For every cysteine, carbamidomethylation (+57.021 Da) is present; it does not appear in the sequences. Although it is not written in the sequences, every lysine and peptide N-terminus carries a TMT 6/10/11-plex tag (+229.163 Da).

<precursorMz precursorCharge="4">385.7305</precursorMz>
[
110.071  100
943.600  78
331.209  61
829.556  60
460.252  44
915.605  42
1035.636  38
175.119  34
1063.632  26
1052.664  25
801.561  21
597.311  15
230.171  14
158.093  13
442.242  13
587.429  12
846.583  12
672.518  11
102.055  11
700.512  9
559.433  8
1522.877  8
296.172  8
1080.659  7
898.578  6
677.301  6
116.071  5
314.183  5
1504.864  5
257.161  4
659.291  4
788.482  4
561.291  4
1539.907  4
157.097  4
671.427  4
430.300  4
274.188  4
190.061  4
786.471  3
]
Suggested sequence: KIENHEGVR
P(correct): 0.99
Error: -0.4 ppm | Matched intensity: 85% | Cleavages seen: 8 of 8 | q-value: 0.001 | Organism: Homo sapiens | Peptide ends: one end was not made by the enzyme
Fragment annotation:
| m/z | ion |
|---|---|
| 102.06 | imm E |
| 110.07 | imm H |
| 157.10 | GV internal |
| 158.09 | y1-NH3 |
| 175.12 | y1 |
| 230.17 | intact tag |
| 257.16 | y2-NH3 |
| 274.19 | y2 |
| 314.18 | y3-NH3 |
| 331.21 | y3 |
| 442.24 | y4-H2O |
| 460.25 | y4 |
| 559.43 | a1 |
| 587.43 | b1 |
| 597.31 | y5 |
| 672.52 | a2 |
| 700.51 | b2 |
| 801.56 | a3 |
| 829.56 | b3 |
| 915.61 | a4 |
| 943.60 | b4 |
| 1052.66 | a5 |
| 1063.63 | b5-NH3 |
| 1080.66 | b5 |
| 1539.91 | prec |

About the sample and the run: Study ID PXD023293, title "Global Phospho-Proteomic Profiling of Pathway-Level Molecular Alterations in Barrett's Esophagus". This sample is of Homo sapiens origin. The sample: material: esophageal biopsy; multiplexed: Barrett's esophagus, paired adjacent normal and non-Barrett's control biopsies. The protease used was trypsin. Instrument = Q Exactive HF-X. Peaks come from MaxQuant's processed lists, in which most multiply charged fragments are given as 1+.